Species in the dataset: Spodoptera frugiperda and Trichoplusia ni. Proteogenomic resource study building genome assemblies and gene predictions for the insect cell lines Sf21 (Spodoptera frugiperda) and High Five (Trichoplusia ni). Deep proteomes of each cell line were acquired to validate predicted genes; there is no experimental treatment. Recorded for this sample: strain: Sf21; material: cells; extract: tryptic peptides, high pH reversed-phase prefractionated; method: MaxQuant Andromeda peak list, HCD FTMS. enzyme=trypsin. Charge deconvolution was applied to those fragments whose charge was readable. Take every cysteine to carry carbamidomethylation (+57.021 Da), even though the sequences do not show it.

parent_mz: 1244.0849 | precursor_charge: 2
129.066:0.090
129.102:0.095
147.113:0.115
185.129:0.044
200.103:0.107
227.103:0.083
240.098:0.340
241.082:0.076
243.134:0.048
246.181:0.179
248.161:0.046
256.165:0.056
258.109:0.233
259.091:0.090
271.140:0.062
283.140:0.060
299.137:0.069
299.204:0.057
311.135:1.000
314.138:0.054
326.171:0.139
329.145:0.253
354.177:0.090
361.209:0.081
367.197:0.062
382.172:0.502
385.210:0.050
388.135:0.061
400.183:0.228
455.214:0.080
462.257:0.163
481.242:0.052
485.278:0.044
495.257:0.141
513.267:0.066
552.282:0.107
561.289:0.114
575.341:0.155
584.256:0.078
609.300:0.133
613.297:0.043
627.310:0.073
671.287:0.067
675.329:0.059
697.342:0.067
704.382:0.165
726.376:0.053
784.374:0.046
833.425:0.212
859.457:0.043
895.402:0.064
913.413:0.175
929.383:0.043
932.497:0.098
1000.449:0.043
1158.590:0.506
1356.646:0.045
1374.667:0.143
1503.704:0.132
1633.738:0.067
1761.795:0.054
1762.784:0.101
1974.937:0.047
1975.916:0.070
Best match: EQAALGGVEEEESPEVEELTDVK
Assignment confidence: 0.99
PTMs: none; Chemical formula: C104H167N25O45; Theoretical neutral mass: 2486.1548 Da; Observed mass: 2486.155 Da; Stretches of unproven order: E1-Q2, E12-S13, P14-E15
Assignments: y1 147.113, y2 246.181, y3 361.209, y4 462.257, y5 575.341, y6 704.382, y7 833.425, y8 932.497, y10 1158.590, y12 1374.667, y13 1503.704, y15 1761.795, b2 258.109, b3 329.145, b4 400.183, b5 513.267, b7 627.310, b8 726.376, y1-H2O 129.102, y12-H2O 1356.646, b2-H2O 240.098, b2-NH3 241.082, b3-H2O 311.135, b4-H2O 382.172, b5-H2O 495.257, b6-H2O 552.282, b7-H2O 609.300, int(AL) 185.129, int(QA) 200.103, int(PE) 227.103, int(EL) 243.134, int(AAL) 256.165, int(EE) 259.091, int(QAA) 271.140, int(PEV) 326.171, int(EEE) 388.135, int(PEVE) 455.214, int(PEVEE) 584.256, int(PEVEEL) 697.342, y15 isotope 1762.784